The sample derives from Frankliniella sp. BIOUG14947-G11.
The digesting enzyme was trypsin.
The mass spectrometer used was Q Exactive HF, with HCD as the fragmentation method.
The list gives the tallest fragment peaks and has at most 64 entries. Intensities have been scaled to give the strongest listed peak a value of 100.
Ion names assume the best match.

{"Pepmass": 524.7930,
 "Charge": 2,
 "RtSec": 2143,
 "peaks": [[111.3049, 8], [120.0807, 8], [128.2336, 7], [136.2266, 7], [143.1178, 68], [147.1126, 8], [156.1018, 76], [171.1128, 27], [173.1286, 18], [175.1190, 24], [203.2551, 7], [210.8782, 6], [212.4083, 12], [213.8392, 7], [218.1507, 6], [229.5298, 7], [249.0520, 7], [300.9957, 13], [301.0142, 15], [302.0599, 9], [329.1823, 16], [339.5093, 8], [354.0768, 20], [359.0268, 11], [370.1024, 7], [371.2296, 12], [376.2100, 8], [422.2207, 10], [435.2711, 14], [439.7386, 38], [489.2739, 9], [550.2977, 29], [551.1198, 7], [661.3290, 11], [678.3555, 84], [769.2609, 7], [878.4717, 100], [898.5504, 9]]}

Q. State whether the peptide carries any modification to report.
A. Yes; lactylation on K3.

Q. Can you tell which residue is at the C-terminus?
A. Residue: arginine (R).

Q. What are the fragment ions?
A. 120.0807 [Imm-F], 143.1178 [a2], 171.1128 [b2], 175.1190 [y1], 329.1823 [internal K[+72.0211]Q], 371.2296 [b3], 435.2711 [y3], 439.7386 [y6²⁺], 489.2739 [y7²⁺], 550.2977 [y4], 661.3290 [y5-NH3], 678.3555 [y5], 878.4717 [y6]

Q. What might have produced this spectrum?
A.
1. AVK[+72.0211]QDFIR: 0.90

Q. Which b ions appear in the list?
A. b2 and b3.